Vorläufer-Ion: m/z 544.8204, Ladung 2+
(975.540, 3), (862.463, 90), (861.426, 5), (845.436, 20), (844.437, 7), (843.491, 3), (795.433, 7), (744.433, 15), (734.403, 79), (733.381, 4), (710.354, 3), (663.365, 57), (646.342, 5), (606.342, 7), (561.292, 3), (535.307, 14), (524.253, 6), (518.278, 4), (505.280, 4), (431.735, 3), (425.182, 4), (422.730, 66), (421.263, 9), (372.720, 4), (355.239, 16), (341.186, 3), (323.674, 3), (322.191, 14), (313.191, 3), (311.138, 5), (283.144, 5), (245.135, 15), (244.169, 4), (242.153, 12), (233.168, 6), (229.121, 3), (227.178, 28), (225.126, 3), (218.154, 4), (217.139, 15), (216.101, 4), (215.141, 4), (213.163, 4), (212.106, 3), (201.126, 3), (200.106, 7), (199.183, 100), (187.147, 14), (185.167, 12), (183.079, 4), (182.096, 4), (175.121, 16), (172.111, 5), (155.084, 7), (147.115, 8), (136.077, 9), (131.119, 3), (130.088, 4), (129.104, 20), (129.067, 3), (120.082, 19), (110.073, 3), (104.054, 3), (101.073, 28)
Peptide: LIQAGANVFR
Confidence: 99%
Chemical formula: C49H81N15O13
Theoretical neutral mass: 1087.6138 Da
Precursor mass error: +11.4 ppm
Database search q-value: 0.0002
From protein: Pyruvate kinase (pyk, A0AB35G0F5)
Order taken from the database: none
Labelled peaks:
y1	175.121
y2	322.191
y3	421.263
y4	535.307
y5	606.342
y6	663.365
y7	734.403
y8	862.463
y8(2+)	431.735
y9	975.540
b2	227.178
b3	355.239
y4-17	518.278
y6-17	646.342
y6-17(2+)	323.674
y8-17	845.436
a2	199.183
int AG	129.067
int QA-28	172.111
int QA	200.106
int IQ	242.153
int IQA	313.191
immonium Q	101.073
immonium F	120.082

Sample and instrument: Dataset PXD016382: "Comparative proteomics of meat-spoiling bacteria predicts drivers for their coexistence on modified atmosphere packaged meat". Conditions of this sample: material: bacterial cells; medium: meat simulation medium; time: exponential growth phase. The digestion used trypsin. The measurements used Q Exactive HF-X as the mass spectrometer and HCD for fragmentation.